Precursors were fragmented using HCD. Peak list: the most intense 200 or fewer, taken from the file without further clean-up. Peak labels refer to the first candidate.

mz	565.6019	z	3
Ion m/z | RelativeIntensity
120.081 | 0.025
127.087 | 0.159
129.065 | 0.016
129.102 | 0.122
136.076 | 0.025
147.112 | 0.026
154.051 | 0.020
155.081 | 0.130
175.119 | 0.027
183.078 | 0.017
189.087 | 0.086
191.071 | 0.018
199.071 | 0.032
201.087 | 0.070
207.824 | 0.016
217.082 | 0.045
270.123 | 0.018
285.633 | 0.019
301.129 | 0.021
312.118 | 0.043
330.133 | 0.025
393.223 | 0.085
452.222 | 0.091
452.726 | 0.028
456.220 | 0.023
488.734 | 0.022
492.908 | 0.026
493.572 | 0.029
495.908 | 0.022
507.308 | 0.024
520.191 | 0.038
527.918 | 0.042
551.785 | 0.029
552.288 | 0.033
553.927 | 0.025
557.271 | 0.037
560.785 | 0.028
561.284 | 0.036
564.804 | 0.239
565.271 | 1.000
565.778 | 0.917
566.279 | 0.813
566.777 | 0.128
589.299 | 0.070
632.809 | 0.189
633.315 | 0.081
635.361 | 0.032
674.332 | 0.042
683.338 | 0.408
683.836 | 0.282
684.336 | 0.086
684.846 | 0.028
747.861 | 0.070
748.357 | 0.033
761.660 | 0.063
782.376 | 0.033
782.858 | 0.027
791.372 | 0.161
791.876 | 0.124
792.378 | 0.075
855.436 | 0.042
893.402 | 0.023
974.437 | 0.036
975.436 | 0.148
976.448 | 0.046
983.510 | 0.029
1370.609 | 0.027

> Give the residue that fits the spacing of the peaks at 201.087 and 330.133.
With a residue mass of 129.043, glutamate (E) matches the gap of 129.046.

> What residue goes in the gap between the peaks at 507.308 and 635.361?
The gap amounts to 128.053; the matching residue is glutamine (Q) at residue mass 128.059.

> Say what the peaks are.
y1 (147.112), y4 (507.308), y5 (635.361), y7 (855.436), y8 (983.510), y9(2+) (560.785), y10(2+) (589.299), y11(2+) (632.809), y12(2+) (683.338), y13(2+) (747.861), y14(2+) (791.372), y14(3+) (527.918), b2 (201.087), b3 (330.133), y1-H2O (129.102), y12-H2O(2+) (674.332), y14-H2O(2+) (782.376), y14-NH3(2+) (782.858), b2-H2O (183.078), b3-H2O (312.118), internal TS (189.087), internal SE-H2O (199.071), internal SE (217.082), imm(F) (120.081), imm(Y) (136.076), y9(2+) iso1 (561.284), y11(2+) iso1 (633.315), y12(2+) iso1 (683.836), y12(2+) iso2 (684.336), y13(2+) iso1 (748.357), y14(2+) iso1 (791.876), y14(2+) iso2 (792.378)

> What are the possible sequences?
1. [+42.0106]-ASETSGHQGYQGFRK (0.99)